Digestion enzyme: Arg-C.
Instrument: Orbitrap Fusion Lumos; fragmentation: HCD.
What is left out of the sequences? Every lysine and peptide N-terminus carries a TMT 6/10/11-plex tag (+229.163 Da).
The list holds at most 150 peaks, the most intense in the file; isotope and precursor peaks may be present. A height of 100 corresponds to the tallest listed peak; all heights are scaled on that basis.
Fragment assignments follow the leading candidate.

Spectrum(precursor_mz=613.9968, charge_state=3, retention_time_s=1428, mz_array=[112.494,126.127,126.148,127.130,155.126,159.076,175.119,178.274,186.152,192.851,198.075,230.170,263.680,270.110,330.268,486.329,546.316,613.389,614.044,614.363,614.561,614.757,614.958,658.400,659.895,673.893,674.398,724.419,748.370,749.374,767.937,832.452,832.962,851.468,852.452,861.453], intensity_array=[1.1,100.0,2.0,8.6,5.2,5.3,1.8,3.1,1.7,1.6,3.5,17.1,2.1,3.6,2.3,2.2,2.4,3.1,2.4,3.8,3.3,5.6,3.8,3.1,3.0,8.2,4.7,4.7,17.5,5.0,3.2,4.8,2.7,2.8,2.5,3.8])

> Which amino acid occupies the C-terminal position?
Threonine, i.e. T.

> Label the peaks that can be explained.
851.468 (y6), 546.316 (b3 +NTT), 748.370 (b5 +SD), 861.453 (b6 +L), 673.893 (b8++ +QK), 724.419 (b9++ +T), 767.937 (b10++ +S), 832.452 (b11++ +E), 159.076 (y2-H2O), 852.452 (b12-NH3++), 486.329 (QK internal), 230.170 (intact tag), 126.127 (reporter ion), 127.130 (reporter ion), 674.398 (b8++ isotope), 749.374 (b5 isotope)

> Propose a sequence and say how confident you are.
1) NTTSDLQKTSEGT (near certain)

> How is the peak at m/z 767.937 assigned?
The ion at m/z 767.937 is b10++, corresponding to the first 10 residues (NTTSDLQKTS), charge 2+.

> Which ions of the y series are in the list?
y6.

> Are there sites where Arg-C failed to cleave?
Count: 0.

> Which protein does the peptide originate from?
Hepatoma-derived growth factor-related protein 3 (HDGFL3, Q9Y3E1, Homo sapiens), residues 191 to 203.